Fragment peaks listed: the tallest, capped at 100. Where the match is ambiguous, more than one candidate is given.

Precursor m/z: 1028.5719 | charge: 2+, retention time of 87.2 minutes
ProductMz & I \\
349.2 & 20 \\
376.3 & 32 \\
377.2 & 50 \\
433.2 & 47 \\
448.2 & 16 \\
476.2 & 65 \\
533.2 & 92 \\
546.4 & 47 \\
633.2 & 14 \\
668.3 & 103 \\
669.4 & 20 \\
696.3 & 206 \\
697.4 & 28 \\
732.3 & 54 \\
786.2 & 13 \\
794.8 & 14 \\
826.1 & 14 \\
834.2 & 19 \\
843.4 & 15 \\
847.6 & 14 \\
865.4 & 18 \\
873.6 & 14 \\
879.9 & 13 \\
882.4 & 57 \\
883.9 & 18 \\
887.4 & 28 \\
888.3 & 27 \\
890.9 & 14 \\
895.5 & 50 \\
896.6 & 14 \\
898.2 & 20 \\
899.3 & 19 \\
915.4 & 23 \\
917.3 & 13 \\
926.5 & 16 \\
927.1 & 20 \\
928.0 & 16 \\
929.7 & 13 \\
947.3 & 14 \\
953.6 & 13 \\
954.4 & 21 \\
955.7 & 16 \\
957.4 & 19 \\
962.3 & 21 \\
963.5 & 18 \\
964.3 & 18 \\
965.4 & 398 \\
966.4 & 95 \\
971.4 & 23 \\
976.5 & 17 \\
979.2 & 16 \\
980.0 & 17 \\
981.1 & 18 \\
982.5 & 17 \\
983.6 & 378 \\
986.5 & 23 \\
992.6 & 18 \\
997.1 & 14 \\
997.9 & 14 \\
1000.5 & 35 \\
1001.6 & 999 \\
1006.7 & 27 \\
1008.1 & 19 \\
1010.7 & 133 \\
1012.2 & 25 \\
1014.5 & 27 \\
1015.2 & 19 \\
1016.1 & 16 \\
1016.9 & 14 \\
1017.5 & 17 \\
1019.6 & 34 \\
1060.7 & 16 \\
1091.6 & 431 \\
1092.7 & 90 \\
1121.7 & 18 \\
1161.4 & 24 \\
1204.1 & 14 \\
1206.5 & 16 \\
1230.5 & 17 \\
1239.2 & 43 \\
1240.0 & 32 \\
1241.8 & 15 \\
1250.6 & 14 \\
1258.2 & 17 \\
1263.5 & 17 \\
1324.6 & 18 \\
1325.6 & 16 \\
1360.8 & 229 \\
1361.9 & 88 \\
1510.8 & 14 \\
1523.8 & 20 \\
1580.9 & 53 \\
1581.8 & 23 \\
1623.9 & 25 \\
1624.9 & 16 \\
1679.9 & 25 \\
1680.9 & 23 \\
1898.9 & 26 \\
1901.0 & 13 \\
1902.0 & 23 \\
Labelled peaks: 376.3: y1 +K(+229.16), 433.2: y2 +G, 546.4: y3 +L, 732.3: y4 +W, 895.5: y5 +Y, 1091.6: y7 +PV, 1360.8: y10 +PGD, 1523.8: y11 +Y, 1580.9: y12 +G, 1679.9: y13 +V, 377.2: b1 +(+229.16)-F, 476.2: b2 +V, 533.2: b3 +G, 696.3: b4 +Y, 965.4: b7 +PGD, 1161.4: b9 +PV, 1623.9: b12 +YWL, 349.2: a1, 668.3: a4, 1019.6: precursor-H2O^2, 697.4: b4 isotope, 896.6: y5 isotope, 966.4: b7 isotope, 1092.7: y7 isotope, 1361.9: y10 isotope, 1581.8: y12 isotope, 1624.9: b12 isotope
Best hit: (+229.16)-FVGYPGDPVYWLGK(+229.16)
Probability: 99%
Modified residues: a TMT 6/10/11-plex tag on the N-terminus and a TMT 6/10/11-plex tag on K14
Formula: C96[13C]8H148N18[15N]2O23
Bond coverage: 10 of 13
Source protein: Anoctamin-6 (ANO6, Q4KMQ2)
Location: 576-589
Precursor neutral mass: 2055.129 Da

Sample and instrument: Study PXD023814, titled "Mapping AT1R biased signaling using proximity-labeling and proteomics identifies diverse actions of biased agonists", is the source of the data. Taxon: Homo sapiens. Recorded for this sample: material: cells (streptavidin-enriched proximity-labeled proteins); genotype: doxycycline-inducible AT1R-APEX overexpression; extract: biotin-streptavidin enrichment; method: TMT multiplexed labeling, Orbitrap. The proteins had been digested by trypsin. Fragmentation type: CID. Fragment tolerance: 0.5 m/z.